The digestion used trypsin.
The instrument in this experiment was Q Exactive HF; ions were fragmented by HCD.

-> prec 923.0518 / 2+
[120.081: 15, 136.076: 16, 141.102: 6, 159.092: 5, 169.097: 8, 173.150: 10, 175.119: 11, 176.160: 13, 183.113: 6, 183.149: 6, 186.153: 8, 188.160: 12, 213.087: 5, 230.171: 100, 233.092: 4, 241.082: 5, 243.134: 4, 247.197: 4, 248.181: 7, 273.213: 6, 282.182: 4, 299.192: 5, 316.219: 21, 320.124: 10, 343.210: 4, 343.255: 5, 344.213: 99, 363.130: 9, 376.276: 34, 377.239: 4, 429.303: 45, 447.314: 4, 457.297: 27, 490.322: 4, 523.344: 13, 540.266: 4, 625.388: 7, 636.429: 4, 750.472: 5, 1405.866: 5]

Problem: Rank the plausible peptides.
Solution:
1) (tmt)-NIPAIEEVNLFK(tmt) - 99%

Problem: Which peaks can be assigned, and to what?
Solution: whole tag 230.17; b1 344.21; a2 429.30; y1 376.28; b2 457.30; a1 316.22; imm. F 120.08; y2 523.34; int(PA) 169.10; b4 625.39; int(PA-CO) 141.10; y4 750.47; int(IPA) 282.18; int(IE) 243.13; y3 636.43; int(PAIEE) 540.27